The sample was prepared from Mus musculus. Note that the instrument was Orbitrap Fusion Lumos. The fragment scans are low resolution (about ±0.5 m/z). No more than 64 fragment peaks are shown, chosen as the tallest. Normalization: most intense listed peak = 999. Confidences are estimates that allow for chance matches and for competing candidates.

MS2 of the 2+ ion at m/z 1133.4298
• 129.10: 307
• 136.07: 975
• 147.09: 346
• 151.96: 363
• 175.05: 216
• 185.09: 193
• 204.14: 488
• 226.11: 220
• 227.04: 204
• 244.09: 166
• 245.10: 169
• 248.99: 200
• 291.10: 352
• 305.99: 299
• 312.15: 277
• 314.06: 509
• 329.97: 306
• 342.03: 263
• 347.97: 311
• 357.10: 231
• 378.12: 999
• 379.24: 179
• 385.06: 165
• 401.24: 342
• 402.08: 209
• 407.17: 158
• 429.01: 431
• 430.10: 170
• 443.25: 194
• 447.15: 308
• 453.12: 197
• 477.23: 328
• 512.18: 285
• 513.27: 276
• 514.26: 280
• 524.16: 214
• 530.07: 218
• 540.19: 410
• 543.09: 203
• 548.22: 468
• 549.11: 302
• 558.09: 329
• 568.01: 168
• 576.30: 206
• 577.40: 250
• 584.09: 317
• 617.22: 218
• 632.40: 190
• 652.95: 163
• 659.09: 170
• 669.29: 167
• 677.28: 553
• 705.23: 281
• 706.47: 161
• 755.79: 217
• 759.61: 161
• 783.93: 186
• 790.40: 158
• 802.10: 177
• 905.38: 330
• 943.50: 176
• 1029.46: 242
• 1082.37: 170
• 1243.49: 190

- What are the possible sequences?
  FDS[Phospho]DEEDEDAENLEAVSSGK
Match probability: 99%
Other possibilities: nothing close

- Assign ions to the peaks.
  129.10 [y1-H2O], 147.09 [y1], 204.14 [y2], 245.10 [b2-H2O], 291.10 [y3], 378.12 [y4], 379.24 [y4 13C], 447.15 [b4-H3PO4], 477.23 [y5], 548.22 [y6], 677.28 [y7], 705.23 [b6-H3PO4], 790.40 [y8]

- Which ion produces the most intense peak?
  m/z: 378.12 | Ion: y4 | Description: the last 4 residues (SSGK), charge 1+

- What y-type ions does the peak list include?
  y1, y2, y3, y4, y5, y6, y7 and y8.

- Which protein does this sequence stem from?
  Arginine/serine-rich protein PNISR (Pnisr, A2AJT4), residues 288 to 307.